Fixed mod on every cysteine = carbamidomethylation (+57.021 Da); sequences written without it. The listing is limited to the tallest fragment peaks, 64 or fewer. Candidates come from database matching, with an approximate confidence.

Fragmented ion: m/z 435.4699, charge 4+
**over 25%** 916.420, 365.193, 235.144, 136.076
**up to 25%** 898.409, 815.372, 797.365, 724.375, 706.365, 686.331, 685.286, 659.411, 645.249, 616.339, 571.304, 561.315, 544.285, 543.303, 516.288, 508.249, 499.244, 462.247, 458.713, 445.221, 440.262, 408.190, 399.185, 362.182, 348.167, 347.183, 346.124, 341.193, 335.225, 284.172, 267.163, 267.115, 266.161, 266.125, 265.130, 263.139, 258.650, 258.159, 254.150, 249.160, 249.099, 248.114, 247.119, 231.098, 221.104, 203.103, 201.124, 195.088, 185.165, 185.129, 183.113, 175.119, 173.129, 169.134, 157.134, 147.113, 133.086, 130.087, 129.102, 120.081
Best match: QHVPVYVTEN(+0.98)MVGHK
Certainty: 99%
Other possibilities: none
Formula: C77H119N21O23S | Share of listed intensity explained: 79% | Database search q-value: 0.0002 | Protein's organism: Cupriavidus necator | Stretches of unproven order: Q1-H2
Interpreted peaks: {"129.102": "y1-H2O", "130.087": "y1-NH3", "136.076": "imm Y", "147.113": "y1", "173.129": "internal-VT-CO", "183.113": "internal-VT-H2O", "195.088": "internal-GH", "201.124": "internal-VT", "203.103": "internal-TE-CO", "231.098": "internal-TE", "235.144": "internal-VY-CO", "248.114": "b2-H2O", "249.099": "b2-NH3", "263.139": "internal-VY", "266.125": "b2", "266.161": "y2-H2O", "284.172": "y2", "341.193": "y3", "346.124": "internal-TEN(+0.98)", "347.183": "b3-H2O", "348.167": "b3-NH3", "365.193": "b3", "399.185": "y7-H2O 2+", "408.190": "y7 2+", "440.262": "y4", "445.221": "b4-NH3", "458.713": "y8 2+", "462.247": "b4", "499.244": "y9-H2O 2+", "508.249": "y9 2+", "543.303": "b5-H2O", "544.285": "b5-NH3", "561.315": "b5", "571.304": "y5", "686.331": "y6", "706.365": "b6-H2O", "724.375": "b6", "797.365": "y7-H2O", "815.372": "y7", "898.409": "y8-H2O", "916.420": "y8"}

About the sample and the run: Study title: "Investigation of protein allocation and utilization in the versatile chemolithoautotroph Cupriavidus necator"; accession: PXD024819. Sample species: Cupriavidus necator H16. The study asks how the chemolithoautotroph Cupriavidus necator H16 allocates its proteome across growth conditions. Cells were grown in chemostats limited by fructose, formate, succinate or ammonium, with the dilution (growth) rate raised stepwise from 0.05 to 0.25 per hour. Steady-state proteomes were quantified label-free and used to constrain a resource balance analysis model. The sample: strain: H16 (DSM 428); genome: GCA_000009285.2; material: whole cells; setting: chemostat steady state; medium: minimal medium, ammonium limitation (fructose carbon source); dilution rate: 0.25 per hour. The protein sample was treated with trypsin for digestion. MS2 spectra: HCD, acquired on Q Exactive HF.